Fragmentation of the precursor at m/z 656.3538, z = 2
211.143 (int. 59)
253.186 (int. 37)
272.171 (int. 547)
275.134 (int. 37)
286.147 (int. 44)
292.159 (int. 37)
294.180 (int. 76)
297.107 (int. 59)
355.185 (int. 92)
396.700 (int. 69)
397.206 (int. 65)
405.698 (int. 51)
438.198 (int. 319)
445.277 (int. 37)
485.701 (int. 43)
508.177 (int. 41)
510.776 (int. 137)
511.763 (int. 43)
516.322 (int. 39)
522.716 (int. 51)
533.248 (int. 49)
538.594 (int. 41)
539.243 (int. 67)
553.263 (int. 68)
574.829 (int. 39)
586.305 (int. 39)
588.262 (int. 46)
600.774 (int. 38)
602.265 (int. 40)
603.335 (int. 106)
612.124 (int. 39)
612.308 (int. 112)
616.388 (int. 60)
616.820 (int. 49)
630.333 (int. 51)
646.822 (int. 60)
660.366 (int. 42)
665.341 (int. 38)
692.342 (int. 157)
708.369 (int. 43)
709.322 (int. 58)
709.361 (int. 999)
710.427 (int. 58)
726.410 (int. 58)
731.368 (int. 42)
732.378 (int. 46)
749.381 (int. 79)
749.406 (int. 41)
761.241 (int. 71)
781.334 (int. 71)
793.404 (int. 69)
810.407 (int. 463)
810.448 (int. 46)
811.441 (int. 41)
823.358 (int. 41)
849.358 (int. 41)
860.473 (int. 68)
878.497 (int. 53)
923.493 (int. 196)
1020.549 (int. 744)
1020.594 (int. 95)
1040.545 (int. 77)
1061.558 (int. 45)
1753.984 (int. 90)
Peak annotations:
ion	m/z
int. PL	211.143
y2	272.171
b2-NH3	275.134
y6^2+	355.185
y7-H2O^2+	396.700
int. PPQD	438.198
y9^2+	510.776
b9-H2O^2+	511.763
y10^2+	574.829
y5	612.308
y6-NH3	692.342
y6	709.361
y7	810.407
y8	923.493
y9	1020.549
b9	1040.545
Match: YKPLTPPQDPR, probability 0.99
Theoretical neutral mass: 1310.6983 Da
Intensity explained: 61%
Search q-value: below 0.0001
Taxon: Schizosaccharomyces pombe

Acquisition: Organism(s): Schizosaccharomyces pombe 927. Experimental condition: material: mitochondria; extract: anti-cMyc immunoprecipitate. Proteolytic enzyme: trypsin. Spectrometer: timsTOF Pro.